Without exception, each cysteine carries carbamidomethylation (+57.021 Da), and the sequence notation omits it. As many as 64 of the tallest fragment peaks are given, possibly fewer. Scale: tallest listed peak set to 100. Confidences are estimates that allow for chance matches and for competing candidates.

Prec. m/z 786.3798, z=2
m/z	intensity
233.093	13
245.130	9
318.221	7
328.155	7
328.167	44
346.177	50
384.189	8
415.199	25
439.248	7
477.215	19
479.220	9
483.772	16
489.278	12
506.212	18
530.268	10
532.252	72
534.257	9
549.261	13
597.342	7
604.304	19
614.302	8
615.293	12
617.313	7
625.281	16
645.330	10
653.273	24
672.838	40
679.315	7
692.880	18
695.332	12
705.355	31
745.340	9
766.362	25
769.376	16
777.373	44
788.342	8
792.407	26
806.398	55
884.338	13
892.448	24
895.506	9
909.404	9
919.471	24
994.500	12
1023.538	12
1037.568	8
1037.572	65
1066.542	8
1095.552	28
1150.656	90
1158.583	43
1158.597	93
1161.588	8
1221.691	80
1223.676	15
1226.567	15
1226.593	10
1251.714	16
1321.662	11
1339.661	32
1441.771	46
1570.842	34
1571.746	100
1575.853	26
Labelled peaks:
  233.093 b2
  328.167 b3-H2O
  346.177 b3
  477.215 b4
  532.252 y5
  645.330 y6
  679.315 b6
  777.373 parent-H2O²⁺
  792.407 y7
  909.404 b8-H2O
  994.500 y9
  1095.552 y10
  1226.593 y11
  1321.662 y12-H2O
  1339.661 y12
  1571.746 parent
Peptide: MTIMTTTFIPCGAK (confident)
Formula: C68H114N16O20S3
Calculated monoisotopic mass: 1570.7557 Da
Mass error: -6.8 ppm

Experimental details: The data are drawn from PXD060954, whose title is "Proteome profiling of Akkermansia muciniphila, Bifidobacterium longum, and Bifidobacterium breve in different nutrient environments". Taxon: Akkermansia muciniphila ATCC BAA-835. Sample details: strain: ATCC BAA-835; treatment: monoculture; medium: BHI base medium; material: cell pellet; time: 24 h. Peptides were produced with trypsin as the protease. The instrument in this experiment was timsTOF Pro.